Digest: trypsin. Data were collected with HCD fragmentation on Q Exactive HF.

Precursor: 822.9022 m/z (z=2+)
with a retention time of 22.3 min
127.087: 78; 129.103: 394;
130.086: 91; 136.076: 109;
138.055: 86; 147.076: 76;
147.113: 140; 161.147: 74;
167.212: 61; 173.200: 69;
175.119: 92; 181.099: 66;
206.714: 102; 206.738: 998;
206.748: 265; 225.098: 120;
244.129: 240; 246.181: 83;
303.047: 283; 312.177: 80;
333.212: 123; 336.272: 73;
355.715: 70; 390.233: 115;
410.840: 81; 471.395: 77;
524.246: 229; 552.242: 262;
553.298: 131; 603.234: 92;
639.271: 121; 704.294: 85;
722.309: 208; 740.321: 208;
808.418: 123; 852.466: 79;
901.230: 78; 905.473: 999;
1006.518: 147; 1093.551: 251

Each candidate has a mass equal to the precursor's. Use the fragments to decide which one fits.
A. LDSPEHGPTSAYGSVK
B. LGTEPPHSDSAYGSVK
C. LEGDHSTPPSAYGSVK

C, sequence LEGDHSTPPSAYGSVK.

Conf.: 0.99
Explained peaks:
mz,ion
129.103,y_1-H2O
130.086,y_1-NH3
136.076,immonium Y
147.113,y_1
225.098,int(HS)
244.129,int(GSV)
246.181,y_2
333.212,y_3
390.233,y_4
524.246,a_5
552.242,b_5
553.298,y_5
639.271,b_6
722.309,b_7-H2O
740.321,b_7
808.418,y_8
905.473,y_9
1006.518,y_10
1093.551,y_11